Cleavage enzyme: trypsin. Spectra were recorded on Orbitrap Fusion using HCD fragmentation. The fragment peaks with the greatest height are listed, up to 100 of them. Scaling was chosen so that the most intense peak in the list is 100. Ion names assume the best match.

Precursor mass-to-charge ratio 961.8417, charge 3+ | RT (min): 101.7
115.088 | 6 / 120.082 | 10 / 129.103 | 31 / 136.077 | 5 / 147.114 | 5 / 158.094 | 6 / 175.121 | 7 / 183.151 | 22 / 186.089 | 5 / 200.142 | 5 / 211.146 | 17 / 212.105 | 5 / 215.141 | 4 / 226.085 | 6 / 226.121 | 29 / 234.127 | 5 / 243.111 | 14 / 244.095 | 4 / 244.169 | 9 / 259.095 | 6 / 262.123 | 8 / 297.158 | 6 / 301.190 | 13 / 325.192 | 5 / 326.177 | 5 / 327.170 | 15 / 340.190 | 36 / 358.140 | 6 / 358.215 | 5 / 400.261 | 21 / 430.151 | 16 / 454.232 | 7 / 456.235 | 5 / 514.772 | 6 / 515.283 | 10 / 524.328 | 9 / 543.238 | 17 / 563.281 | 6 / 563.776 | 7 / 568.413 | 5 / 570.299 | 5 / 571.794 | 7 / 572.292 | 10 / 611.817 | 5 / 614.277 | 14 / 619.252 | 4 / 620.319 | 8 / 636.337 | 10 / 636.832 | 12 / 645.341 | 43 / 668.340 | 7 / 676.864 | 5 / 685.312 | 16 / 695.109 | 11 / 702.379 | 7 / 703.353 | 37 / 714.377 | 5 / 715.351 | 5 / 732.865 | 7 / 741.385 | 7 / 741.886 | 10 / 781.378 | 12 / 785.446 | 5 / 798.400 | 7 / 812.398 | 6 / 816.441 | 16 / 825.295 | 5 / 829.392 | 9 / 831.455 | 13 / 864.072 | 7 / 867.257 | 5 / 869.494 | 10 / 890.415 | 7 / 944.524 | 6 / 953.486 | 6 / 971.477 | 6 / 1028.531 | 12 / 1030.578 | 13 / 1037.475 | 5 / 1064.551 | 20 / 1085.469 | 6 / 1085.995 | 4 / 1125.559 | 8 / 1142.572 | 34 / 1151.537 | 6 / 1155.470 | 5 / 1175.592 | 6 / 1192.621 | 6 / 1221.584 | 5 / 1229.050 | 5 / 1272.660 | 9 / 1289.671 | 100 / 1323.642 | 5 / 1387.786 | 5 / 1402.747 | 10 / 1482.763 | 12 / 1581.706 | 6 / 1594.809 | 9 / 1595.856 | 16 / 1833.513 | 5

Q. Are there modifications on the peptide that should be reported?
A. Modifications to report: none.

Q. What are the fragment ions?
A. 147.114 y1 +K | 244.169 y2 +P | 301.190 y3 +G | 400.261 y4 +V | 515.283 y5 +D | 703.353 y7 +GM | 816.441 y8 +I | 1064.551 y10 +TF | 1192.621 y11 +Q | 1289.671 y12 +P | 645.341 y12++ | 1402.747 y13 +I | 186.089 b2 +NA | 524.328 b5 +KPI | 785.446 b7 +FN | 1028.531 b9 +NE | 514.772 b9++ | 1142.572 b10 +N | 571.794 b10++ | 620.319 b11++ +P | 676.864 b12++ +L | 741.385 b13++ +E | 129.103 y1-H2O | 1175.592 y11-NH3 | 1272.660 y12-NH3 | 636.337 y12-H2O++ | 636.832 y12-NH3++ | 297.158 b3-NH3 | 1125.559 b10-NH3 | 563.281 b10-NH3++ | 668.340 b12-NH3++ | 732.865 b13-NH3++ | 158.094 a2 | 183.151 internal-PI-CO | 200.142 internal-AK | 211.146 internal-PI | 212.105 internal-NP | 226.085 internal-NE-H2O | 226.121 internal-PQ | 234.127 internal-FN-CO | 244.095 internal-NE | 262.123 internal-FN | 325.192 internal-NPL | 327.170 internal-PQT | 340.190 internal-PLE | 358.140 internal-NNE | 358.215 internal-PIF | 715.351 internal-PIFNNE | 120.082 immonium F | 741.886 b13++ M+1

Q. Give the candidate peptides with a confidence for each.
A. {"NAKPIFNNENPLEIPQTFIGMDVGPK": "99%"}

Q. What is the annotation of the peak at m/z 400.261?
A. m/z: 400.261 | Ion: y4 | Description: the last 4 residues (VGPK), charge 1+